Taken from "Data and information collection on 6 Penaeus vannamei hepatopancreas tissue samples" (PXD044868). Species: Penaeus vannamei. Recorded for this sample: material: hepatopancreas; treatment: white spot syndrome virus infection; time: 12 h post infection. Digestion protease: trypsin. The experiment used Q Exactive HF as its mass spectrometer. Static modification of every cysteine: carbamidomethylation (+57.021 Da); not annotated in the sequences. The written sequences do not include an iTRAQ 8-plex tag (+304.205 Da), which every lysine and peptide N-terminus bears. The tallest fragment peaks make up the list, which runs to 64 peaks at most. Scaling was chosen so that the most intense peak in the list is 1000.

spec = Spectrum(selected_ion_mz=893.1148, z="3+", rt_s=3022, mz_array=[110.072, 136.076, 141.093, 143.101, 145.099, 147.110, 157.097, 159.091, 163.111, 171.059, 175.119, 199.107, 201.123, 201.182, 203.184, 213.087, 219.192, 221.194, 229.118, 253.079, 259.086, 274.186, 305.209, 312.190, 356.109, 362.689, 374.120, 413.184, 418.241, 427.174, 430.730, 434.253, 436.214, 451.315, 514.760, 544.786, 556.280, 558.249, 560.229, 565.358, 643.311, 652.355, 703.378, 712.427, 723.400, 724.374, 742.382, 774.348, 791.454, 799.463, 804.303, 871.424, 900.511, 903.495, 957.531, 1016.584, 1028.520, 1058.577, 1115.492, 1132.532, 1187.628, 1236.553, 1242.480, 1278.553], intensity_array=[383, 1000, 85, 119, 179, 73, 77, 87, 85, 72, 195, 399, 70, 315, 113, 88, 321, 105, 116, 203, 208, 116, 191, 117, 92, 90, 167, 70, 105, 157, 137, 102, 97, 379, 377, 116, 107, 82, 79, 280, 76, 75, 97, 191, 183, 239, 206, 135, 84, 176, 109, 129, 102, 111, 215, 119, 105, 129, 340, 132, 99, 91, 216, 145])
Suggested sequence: EAFAHLDN[Deamidated]DGDGILTVAELQSR at M+1
Est. probability: 45%
Next best: none of these 55%
Observed mass: 2676.323 Da (M+1 peak)
Annotation:
mz,ion
175.119,y1
703.378,y6
903.495,y8
1016.584,y9
434.253,b1
652.355,b3
723.400,b4
430.730,b5^2
544.786,b7^2
774.348,b12^2
110.072,imm(H)